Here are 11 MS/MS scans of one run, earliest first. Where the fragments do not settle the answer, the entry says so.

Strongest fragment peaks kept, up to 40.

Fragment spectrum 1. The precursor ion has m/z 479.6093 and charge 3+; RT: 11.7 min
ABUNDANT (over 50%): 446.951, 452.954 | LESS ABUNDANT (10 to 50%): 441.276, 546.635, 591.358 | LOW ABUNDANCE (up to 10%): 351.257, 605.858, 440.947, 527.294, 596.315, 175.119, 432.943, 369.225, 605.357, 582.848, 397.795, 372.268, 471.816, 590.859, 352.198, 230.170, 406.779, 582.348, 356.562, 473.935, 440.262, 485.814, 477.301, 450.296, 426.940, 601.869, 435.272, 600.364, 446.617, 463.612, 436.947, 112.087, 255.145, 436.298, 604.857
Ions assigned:
y(1)	175.119
y(3)	369.225
y(4)	440.262
y(5)	527.294
b(2)++	372.268
y(2)-NH3	255.145
y(3)-NH3	352.198
y(6)-H3PO4	596.315
b(3)-H3PO4++	406.779
b(4)-H3PO4++	450.296
b(5)-H3PO4++	485.814
precursor-H3PO4+++	446.951
precursor-NH3+++	473.935
imm. R-NH3	112.087
tag ion	230.170
Interpretation: (tmt)-K(tmt)RS(ph)SAPPR
Conf.: 0.99
Not ruled out: n/a
Mass error: -0.4 ppm | Intensity explained: 45% | Bond coverage: 5 of 7 | Source protein: Dysferlin (Dysf, Q9ESD7)

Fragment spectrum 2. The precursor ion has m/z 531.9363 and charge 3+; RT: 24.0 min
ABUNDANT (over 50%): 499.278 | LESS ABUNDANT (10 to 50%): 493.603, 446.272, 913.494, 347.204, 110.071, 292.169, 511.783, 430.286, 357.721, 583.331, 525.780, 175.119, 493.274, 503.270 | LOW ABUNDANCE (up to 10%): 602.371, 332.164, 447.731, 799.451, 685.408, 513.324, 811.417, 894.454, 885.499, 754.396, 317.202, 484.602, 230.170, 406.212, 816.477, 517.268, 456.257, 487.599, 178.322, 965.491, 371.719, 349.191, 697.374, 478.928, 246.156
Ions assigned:
y(1)	175.119
y(2)	246.156
y(3)	347.204
y(4)	446.272
y(5)	583.331
y(5)++	292.169
y(6)	697.374
y(6)++	349.191
y(7)	754.396
y(8)	811.417
y(8)++	406.212
b(1)	317.202
b(2)	430.286
b(4)	602.371
y(9)-H3PO4	894.454
y(9)-H3PO4++	447.731
y(10)-H3PO4	965.491
b(3)-H2O	513.324
b(5)-H3PO4	685.408
b(7)-H3PO4	799.451
b(8)-H3PO4	913.494
b(9)-H3PO4++	525.780
precursor-H3PO4+++	499.278
imm. H	110.071
tag ion	230.170
Interpretation: (tmt)-SLTAT(ph)GGNHVTAR
Conf.: 0.99
Not ruled out: n/a
Mass error: -0.3 ppm | Intensity explained: 73% | Bond coverage: 11 of 12 | Source protein: Filamin-C (Flnc, Q8VHX6)

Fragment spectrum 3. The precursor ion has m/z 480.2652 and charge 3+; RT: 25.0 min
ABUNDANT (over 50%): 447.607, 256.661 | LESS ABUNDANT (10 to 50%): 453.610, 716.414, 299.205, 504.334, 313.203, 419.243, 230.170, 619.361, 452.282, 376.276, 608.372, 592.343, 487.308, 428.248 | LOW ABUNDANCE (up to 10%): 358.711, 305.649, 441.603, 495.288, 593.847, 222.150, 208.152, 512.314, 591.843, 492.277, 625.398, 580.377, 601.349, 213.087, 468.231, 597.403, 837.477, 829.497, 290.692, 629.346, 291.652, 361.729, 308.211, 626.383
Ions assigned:
y(1)	376.276
y(2)	504.334
y(3)	619.361
y(4)	716.414
y(4)++	358.711
y(5)	829.497
b(2)++	222.150
b(3)++	305.649
b(6)++	468.231
y(2)-NH3	487.308
y(3)-H2O	601.349
b(3)-H3PO4	512.314
b(3)-H3PO4++	256.661
b(4)-H3PO4	625.398
b(4)-H3PO4++	313.203
b(5)-H3PO4++	361.729
b(6)-H3PO4	837.477
b(6)-H3PO4++	419.243
precursor-H3PO4+++	447.607
internal PD	213.087
tag ion	230.170
Interpretation: (tmt)-RGS(ph)LPDQK(tmt)
Conf.: 0.99
Not ruled out: n/a
Mass error: -0.6 ppm | Intensity explained: 67% | Bond coverage: 6 of 7 | Source protein: F-box only protein 42 (Fbxo42, Q6PDJ6)

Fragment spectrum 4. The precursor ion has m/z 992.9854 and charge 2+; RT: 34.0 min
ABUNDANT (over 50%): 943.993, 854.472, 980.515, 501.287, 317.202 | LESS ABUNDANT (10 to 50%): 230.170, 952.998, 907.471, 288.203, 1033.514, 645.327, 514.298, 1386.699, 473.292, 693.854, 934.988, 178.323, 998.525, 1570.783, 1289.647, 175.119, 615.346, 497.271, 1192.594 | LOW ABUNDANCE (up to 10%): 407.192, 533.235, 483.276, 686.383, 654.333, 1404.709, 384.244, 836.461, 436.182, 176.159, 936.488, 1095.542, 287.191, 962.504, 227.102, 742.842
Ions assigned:
y(1)	175.119
y(2)	288.203
y(4)	514.298
y(5)	615.346
y(6)	686.383
y(8)	854.472
y(14)++	742.842
b(1)	317.202
b(3)	501.287
b(7)	907.471
y(4)-NH3	497.271
y(8)-H2O	836.461
y(10)-H3PO4	980.515
y(11)-H3PO4	1095.542
y(12)-H3PO4	1192.594
y(13)-H3PO4	1289.647
y(13)-H3PO4++	645.327
y(14)-H3PO4	1386.699
y(14)-H3PO4++	693.854
y(16)-H3PO4	1570.783
b(3)-H2O	483.276
b(9)-H3PO4	1033.514
a(3)	473.292
precursor-H3PO4++	943.993
internal PE	227.102
internal PPPD	407.192
tag ion	230.170
Interpretation: (tmt)-SPSPPPDGS(ph)PAATPEIR
Conf.: 0.99
Not ruled out: n/a
Mass error: +2.9 ppm | Intensity explained: 84% | Bond coverage: 9 of 16 | Source protein: Myc box-dependent-interacting protein 1 (Bin1, O08539)

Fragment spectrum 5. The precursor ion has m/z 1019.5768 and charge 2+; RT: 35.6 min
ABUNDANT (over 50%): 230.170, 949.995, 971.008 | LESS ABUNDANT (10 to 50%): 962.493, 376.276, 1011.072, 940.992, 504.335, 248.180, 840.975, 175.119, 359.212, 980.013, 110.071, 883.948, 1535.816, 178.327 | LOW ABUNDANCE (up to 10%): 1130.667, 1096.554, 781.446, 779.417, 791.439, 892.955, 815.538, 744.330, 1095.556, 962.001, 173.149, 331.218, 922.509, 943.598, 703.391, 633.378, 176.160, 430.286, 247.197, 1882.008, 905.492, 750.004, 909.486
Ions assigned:
y(1)	376.276
y(2)	504.335
y(3)	633.378
y(5)	909.486
y(7)	1095.556
b(1)	359.212
b(3)	815.538
b(4)	943.598
b(8)++	703.391
a(1)	331.218
a(2)	430.286
tag ion	230.170
y(7) iso1	1096.554
Interpretation: (tmt)-EVK(tmt)QGEEFEQK(tmt)
Conf.: 0.99
Not ruled out: n/a
Mass error: +1.9 ppm | Intensity explained: 36% | Bond coverage: 7 of 10 | Source protein: Adenylate kinase isoenzyme 1 (Ak1, Q9R0Y5)

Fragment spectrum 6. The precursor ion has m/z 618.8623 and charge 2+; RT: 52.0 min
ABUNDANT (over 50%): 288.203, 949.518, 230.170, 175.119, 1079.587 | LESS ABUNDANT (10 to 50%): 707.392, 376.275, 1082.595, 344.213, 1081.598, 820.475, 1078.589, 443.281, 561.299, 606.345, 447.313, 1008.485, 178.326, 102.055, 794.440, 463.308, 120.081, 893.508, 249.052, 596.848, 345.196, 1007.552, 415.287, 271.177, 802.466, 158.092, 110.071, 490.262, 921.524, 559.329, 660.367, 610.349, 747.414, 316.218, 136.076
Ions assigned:
y(1)	175.119
y(2)	288.203
y(6)	794.440
y(7)	893.508
b(1)	344.213
b(2)	443.281
b(3)	606.345
b(4)	707.392
b(5)	820.475
b(6)	949.518
y(1)-NH3	158.092
y(2)-NH3	271.177
b(5)-H2O	802.466
a(1)	316.218
a(2)	415.287
a(6)	921.524
precursor-NH3++	610.349
imm. E	102.055
imm. Y	136.076
tag ion	230.170
Interpretation: (tmt)-NVYTLEIR
Conf.: 0.99
Not ruled out: n/a
Mass error: +1.9 ppm | Intensity explained: 59% | Bond coverage: 7 of 7 | Source protein: Titin (Ttn, A2ASS6)

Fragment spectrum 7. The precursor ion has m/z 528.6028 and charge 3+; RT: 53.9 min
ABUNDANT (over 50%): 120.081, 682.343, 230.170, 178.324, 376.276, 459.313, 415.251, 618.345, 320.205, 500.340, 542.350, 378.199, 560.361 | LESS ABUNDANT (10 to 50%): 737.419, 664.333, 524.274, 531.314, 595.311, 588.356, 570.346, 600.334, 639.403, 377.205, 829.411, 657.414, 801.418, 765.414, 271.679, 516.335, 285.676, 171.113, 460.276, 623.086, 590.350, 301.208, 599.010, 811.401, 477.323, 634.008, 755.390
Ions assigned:
y(1)	376.276
y(4)	755.390
y(4)++	378.199
b(1)	377.205
b(2)	524.274
b(3)	595.311
b(4)	682.343
b(5)	829.411
y(2)-H3PO4	459.313
y(3)-H3PO4	560.361
y(4)-H3PO4	657.414
b(2)-CH4SO	460.276
b(3)-CH4SO	531.314
b(4)-CH4SO	618.345
b(4)-H2O	664.333
b(5)-CH4SO	765.414
b(5)-H2O	811.401
a(5)	801.418
imm. F	120.081
tag ion	230.170
Interpretation: (tmt)-M(ox)FASFPTT(ph)K(tmt)
Conf.: 0.55
Not ruled out: (tmt)-M(ox)FASFPT(ph)TK(tmt) (0.45)
The site of the modification is ambiguous.

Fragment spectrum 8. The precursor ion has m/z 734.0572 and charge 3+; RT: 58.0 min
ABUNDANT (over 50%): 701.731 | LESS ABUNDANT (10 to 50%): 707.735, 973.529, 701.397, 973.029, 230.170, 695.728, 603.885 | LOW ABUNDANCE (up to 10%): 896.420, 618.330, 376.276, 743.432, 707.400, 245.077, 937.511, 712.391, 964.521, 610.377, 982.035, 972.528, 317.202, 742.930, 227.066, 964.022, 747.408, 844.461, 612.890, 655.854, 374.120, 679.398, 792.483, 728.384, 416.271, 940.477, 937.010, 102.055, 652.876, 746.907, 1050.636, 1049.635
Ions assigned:
y(1)	376.276
y(3)	610.377
y(7)++	652.876
b(1)	317.202
b(2)	416.271
b(4)	618.330
b(6)	896.420
b(8)++	655.854
b(9)++	712.391
y(4)-H3PO4	679.398
y(5)-H3PO4	792.483
y(7)-H3PO4++	603.885
y(9)-H3PO4++	742.930
b(10)-H3PO4++	746.907
precursor-H3PO4+++	701.397
precursor-NH3+++	728.384
tag ion	230.170
y(9)-H3PO4++ iso1	743.432
b(10)-H3PO4++ iso1	747.408
Interpretation: (tmt)-SVSDYDGK(tmt)LS(ph)SFK(tmt)
Conf.: 0.98
Not ruled out: n/a
Mass error: +2.9 ppm | Intensity explained: 32% | Bond coverage: 8 of 12 | Source protein: Protein disulfide-isomerase (P4hb, P09103)

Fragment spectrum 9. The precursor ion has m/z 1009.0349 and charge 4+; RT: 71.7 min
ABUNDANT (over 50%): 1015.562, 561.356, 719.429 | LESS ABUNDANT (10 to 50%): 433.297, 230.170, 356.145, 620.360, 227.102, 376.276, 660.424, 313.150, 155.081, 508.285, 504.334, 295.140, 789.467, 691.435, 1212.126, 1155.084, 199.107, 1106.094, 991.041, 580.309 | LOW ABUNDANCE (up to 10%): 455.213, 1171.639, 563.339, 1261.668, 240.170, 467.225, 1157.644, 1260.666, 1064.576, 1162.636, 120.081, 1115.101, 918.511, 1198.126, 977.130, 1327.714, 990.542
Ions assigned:
y(1)	376.276
y(2)	433.297
y(3)	504.334
y(4)	561.356
y(5)	660.424
y(6)	789.467
y(7)	918.511
y(8)	1015.562
y(8)++	508.285
b(3)	563.339
b(4)	620.360
b(5)	719.429
b(10)	1260.666
b(17)-H3PO4++	990.542
b(19)-NH3++	1155.084
a(5)	691.435
internal PG	155.081
internal EP-CO	199.107
internal EP	227.102
internal PSQ-H2O	295.140
internal PSQ	313.150
internal PEE	356.145
internal PEEV	455.213
internal PSQPG	467.225
internal PSQPGI	580.309
imm. F	120.081
tag ion	230.170
b(17)-H3PO4++ iso1	991.041
b(10) iso1	1261.668
Interpretation: (tmt)-YGLGVPVESEPIVARNS(ph)FTIPSQPGIPEEVGAGK(tmt)
Conf.: 0.70
Not ruled out: (tmt)-YGLGVPVES(ph)EPIVARNSFTIPSQPGIPEEVGAGK(tmt) (0.05); (tmt)-YGLGVPVESEPIVARNSFTIPS(ph)QPGIPEEVGAGK(tmt) (0.05)
The site of the modification is ambiguous.
Source protein: Titin (Ttn, A2ASS6)

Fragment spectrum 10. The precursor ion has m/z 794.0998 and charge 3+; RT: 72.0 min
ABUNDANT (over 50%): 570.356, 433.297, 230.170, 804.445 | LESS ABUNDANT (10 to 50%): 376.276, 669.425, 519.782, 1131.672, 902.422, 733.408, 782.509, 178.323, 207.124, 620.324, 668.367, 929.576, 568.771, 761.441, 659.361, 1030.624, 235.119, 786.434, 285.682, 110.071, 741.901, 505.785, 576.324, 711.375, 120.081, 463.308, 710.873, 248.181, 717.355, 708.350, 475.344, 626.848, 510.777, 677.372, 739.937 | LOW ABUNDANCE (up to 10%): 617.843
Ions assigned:
y(1)	376.276
y(2)	433.297
y(3)	570.356
y(3)++	285.682
y(4)	669.425
y(5)	782.509
y(6)	929.576
y(7)	1030.624
y(8)	1131.672
y(11)++	739.937
b(6)	902.422
b(8)++	568.771
b(4)-H3PO4	620.324
b(5)-H3PO4	733.408
b(6)-H3PO4	804.445
b(8)-H3PO4++	519.782
b(9)-H3PO4++	576.324
b(10)-H3PO4++	626.848
b(11)-H3PO4++	677.372
b(11)-H2O++	717.355
precursor-H3PO4+++	761.441
internal PH-CO	207.124
internal PH	235.119
imm. H	110.071
imm. F	120.081
tag ion	230.170
Interpretation: (tmt)-FSSS(ph)IAPHITTFLVHGK(tmt)
Conf.: 0.45
Not ruled out: (tmt)-FSS(ph)SIAPHITTFLVHGK(tmt) (0.30); (tmt)-FS(ph)SSIAPHITTFLVHGK(tmt) (0.25)
The site of the modification is ambiguous.
Source protein: Phosphorylase b kinase regulatory subunit (Phkb, A0AAQ4VMQ4)

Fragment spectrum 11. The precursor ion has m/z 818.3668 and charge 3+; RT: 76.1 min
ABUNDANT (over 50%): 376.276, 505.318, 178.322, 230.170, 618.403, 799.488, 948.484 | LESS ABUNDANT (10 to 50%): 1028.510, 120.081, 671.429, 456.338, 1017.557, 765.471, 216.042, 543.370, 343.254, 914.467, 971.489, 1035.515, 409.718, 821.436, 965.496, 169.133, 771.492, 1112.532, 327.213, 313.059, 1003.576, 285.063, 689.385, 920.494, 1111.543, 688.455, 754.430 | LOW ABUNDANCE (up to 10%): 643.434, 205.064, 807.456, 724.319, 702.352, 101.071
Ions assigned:
y(1)	376.276
y(2)	505.318
y(3)	618.403
y(4)	765.471
y(5)	914.467
y(6)	971.489
y(7)	1028.510
b(1)	343.254
b(2)	456.338
b(3)	543.370
b(4)	671.429
b(5)	799.488
b(6)	948.484
b(7)	1035.515
y(8)-CH4SO	1111.543
a(4)	643.434
a(5)	771.492
a(6)	920.494
internal M(ox)G	205.064
imm. Q	101.071
imm. F	120.081
imm. Y(ph)	216.042
tag ion	230.170
Interpretation: (tmt)-LLSQQC(mmts)SY(ph)M(ox)GGC(mmts)FLEK(tmt)
Conf.: 0.95
Not ruled out: (tmt)-LLSQQC(mmts)S(ph)YM(ox)GGC(mmts)FLEK(tmt) (0.05)
The site of the modification is ambiguous.
Mass error: +0.4 ppm | Intensity explained: 73% | Bond coverage: 14 of 15 | Source protein: Sarcalumenin (Srl, Q7TQ48)

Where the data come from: Source species: Mus musculus. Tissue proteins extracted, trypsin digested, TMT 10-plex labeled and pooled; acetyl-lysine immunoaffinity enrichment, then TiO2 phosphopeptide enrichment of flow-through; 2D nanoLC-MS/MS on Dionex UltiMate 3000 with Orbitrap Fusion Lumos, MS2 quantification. Recorded for this sample: strain: C57BL/6J; material: quadriceps muscle; extract: TiO2 phosphopeptide enrichment (acetyl-lysine flow-through); sex: male; mixed groups: young, aged, aged + Corylin, pooled reference. Digested with trypsin. Acquired on Orbitrap Fusion Lumos.